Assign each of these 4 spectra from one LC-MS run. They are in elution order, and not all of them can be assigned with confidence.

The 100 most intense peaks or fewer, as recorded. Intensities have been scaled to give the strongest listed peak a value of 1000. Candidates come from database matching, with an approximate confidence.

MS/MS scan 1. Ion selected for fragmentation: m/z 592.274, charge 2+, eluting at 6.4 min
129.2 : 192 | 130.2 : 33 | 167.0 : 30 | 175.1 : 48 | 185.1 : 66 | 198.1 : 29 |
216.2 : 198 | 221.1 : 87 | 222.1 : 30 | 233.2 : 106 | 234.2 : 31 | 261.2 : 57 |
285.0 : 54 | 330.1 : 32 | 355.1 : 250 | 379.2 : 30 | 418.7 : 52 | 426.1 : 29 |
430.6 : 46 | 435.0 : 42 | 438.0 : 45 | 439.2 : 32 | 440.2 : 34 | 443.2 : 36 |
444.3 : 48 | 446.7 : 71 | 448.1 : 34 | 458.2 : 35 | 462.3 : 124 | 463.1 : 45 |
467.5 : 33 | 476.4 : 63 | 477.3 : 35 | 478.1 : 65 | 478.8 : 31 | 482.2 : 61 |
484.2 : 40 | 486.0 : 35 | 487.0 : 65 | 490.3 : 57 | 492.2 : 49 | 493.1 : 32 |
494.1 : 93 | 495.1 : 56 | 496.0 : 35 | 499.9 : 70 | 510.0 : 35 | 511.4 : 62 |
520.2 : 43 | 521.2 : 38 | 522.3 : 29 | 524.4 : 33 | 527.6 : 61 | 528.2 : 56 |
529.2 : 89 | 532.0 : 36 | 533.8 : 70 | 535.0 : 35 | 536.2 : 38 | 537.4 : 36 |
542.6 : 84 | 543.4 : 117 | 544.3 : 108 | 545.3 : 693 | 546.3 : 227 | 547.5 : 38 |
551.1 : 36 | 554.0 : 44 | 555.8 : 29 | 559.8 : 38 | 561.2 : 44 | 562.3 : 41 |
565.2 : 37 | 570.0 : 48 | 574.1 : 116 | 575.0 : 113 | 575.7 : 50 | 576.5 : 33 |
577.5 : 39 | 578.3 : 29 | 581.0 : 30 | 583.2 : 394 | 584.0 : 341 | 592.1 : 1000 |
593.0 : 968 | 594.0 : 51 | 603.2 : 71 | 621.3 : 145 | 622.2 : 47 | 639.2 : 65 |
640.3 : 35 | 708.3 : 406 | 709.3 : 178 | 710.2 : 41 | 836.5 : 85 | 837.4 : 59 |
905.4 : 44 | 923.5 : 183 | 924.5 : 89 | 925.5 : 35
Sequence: Q(+0.98)MSKYPSGER
Certainty: firm, 99%
Peak labels: 175.1 -> y1, 233.2 -> a2, 261.2 -> b2, 330.1 -> b3-H2O, 355.1 -> y6^2+, 458.2 -> b4-H2O, 462.3 -> y8^2+, 476.4 -> b4, 545.3 -> y5, 546.3 -> y5 isotope, 583.2 -> parent-H2O^2+, 621.3 -> b5-H2O, 639.2 -> b5, 640.3 -> b5 isotope, 708.3 -> y6, 709.3 -> y6 isotope, 836.5 -> y7, 837.4 -> y7 isotope, 905.4 -> y8-H2O, 923.5 -> y8, 924.5 -> y8 isotope

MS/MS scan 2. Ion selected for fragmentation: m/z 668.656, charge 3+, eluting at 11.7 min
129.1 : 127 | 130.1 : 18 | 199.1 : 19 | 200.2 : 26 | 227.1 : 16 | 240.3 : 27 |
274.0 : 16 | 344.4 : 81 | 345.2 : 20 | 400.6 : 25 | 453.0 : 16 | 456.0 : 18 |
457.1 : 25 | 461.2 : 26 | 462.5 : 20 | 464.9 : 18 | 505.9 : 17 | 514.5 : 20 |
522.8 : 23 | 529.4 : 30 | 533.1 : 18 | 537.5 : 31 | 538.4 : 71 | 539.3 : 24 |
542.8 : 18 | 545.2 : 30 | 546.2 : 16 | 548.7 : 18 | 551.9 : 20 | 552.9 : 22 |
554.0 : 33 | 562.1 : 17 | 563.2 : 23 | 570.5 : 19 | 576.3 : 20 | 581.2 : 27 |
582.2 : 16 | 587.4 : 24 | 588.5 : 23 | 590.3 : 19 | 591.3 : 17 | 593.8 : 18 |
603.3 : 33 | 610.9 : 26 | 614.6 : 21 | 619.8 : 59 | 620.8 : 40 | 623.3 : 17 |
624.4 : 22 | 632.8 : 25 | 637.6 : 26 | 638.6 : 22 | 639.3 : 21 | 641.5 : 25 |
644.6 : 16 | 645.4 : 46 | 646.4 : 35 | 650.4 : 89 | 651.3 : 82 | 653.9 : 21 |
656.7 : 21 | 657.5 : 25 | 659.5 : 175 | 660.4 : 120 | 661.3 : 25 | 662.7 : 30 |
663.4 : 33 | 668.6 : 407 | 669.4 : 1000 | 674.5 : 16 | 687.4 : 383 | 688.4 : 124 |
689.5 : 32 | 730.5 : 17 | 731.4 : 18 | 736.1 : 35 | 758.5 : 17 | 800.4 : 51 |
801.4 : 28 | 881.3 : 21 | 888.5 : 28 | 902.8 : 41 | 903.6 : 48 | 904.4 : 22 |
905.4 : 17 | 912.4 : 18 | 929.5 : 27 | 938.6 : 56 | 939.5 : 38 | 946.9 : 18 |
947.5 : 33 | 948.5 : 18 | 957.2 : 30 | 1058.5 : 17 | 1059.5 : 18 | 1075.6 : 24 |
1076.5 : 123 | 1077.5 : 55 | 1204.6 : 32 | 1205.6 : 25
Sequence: KATEDEGSEQ(+0.98)KIPEATNR
Certainty: firm, 98%
Peak labels: 200.2 -> b2, 344.4 -> y6^2+, 461.2 -> y4, 529.4 -> y9^2+, 545.2 -> b5, 590.3 -> y5, 650.4 -> b12-H2O^2+, 659.5 -> b12^2+, 687.4 -> y6, 688.4 -> y6 isotope, 730.5 -> y13^2+, 731.4 -> b7, 800.4 -> y7, 902.8 -> y16^2+, 938.6 -> y17^2+, 947.5 -> b9, 948.5 -> b9 isotope, 1076.5 -> b10, 1077.5 -> b10 isotope, 1204.6 -> b11, 1205.6 -> b11 isotope

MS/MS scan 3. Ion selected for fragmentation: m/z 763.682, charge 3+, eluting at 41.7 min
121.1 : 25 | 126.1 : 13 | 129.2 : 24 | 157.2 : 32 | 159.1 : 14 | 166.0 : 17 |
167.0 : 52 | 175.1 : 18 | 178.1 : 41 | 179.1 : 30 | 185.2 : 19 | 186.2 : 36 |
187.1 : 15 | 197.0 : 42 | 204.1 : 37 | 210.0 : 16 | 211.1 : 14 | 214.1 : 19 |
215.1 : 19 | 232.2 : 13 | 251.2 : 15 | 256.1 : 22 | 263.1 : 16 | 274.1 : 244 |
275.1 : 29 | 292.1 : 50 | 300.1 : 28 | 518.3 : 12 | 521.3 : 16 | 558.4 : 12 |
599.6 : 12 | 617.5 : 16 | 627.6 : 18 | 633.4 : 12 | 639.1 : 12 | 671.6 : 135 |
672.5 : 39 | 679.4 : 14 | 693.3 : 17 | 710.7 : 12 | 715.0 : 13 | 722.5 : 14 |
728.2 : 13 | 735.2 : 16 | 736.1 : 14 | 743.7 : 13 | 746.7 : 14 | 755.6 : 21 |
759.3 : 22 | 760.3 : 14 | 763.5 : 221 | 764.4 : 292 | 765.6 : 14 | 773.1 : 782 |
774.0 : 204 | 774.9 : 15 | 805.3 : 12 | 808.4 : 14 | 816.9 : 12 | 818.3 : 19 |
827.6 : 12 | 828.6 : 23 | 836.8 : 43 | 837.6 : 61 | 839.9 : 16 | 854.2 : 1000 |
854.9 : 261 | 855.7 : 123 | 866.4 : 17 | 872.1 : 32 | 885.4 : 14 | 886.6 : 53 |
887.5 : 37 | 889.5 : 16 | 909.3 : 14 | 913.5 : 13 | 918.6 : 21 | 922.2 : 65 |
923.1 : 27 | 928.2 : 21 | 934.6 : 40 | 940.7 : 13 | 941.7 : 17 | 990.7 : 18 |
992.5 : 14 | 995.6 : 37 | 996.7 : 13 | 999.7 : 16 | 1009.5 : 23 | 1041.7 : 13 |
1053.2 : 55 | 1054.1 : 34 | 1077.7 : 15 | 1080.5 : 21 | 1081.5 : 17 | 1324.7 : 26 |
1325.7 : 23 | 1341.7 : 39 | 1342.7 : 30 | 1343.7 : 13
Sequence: ALDFAVGEYN(+0.98)KASNDMYHSR
Certainty: fair, 70%
Other candidates: ALDFAVGEYNKASN(+0.98)DMYHSR (speculative, 15%)
Same sequence; the site is what is uncertain.
Peak labels (first sequence): 167.0 -> b2-H2O, 300.1 -> b3, 836.8 -> y14^2+, 855.7 -> b16-H2O^2+, 886.6 -> y15^2+, 995.6 -> y17^2+, 1009.5 -> y8, 1053.2 -> y18^2+, 1080.5 -> y9

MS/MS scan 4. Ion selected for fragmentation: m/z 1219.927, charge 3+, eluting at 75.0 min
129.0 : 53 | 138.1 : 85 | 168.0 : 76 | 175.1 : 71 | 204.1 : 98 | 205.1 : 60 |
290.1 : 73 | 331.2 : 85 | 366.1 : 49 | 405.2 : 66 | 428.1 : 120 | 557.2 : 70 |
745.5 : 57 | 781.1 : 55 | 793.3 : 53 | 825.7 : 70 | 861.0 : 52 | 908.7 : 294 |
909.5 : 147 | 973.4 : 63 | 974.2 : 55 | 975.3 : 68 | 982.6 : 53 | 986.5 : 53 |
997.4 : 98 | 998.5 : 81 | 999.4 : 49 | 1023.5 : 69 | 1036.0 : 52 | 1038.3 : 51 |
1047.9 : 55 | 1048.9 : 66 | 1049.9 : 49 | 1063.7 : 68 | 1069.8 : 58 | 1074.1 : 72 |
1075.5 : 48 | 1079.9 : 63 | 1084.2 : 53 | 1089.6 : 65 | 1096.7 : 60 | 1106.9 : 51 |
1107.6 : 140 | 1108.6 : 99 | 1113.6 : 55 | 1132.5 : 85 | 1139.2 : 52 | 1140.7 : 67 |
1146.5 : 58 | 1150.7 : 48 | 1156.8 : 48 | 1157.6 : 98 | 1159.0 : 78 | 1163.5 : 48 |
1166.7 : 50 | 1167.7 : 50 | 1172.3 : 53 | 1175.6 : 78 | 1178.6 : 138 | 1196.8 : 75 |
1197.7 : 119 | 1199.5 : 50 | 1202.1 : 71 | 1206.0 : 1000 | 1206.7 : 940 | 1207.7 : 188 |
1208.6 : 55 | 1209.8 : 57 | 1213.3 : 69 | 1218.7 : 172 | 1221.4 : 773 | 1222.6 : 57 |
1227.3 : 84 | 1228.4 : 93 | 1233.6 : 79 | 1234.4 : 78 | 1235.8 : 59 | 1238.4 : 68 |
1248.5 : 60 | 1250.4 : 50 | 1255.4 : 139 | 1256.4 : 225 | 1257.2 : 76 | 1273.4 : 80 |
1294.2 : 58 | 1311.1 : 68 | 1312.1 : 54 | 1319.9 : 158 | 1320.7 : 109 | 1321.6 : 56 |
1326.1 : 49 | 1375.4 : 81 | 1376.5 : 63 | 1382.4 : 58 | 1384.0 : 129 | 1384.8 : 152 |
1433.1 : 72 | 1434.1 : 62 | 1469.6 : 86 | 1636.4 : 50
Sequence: EC(+57.02)VGFEAVQEVPVGLVQPASATLYDYYN(+0.98)PERR
Certainty: tentative, 50%
Other candidates: EC(+57.02)VGFEAVQEVPVGLVQ(+0.98)PASATLYDYYNPERR (speculative, 35%)
Same sequence; the site is what is uncertain.
Peak labels (first sequence): 175.1 -> y1, 290.1 -> b2, 331.2 -> y2, 428.1 -> b4-H2O, 793.3 -> b7, 1107.6 -> y19^2+, 1113.6 -> y8, 1132.5 -> b10-NH3, 1206.0 -> y21^2+, 1248.5 -> b11, 1255.4 -> y22^2+, 1319.9 -> y23^2+, 1384.0 -> y24^2+

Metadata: The sample was obtained from Homo sapiens. Digestion protease: trypsin. Measured on Orbitrap Fusion Lumos (HCD). Fragment masses are of low resolution, good to about 0.5 m/z.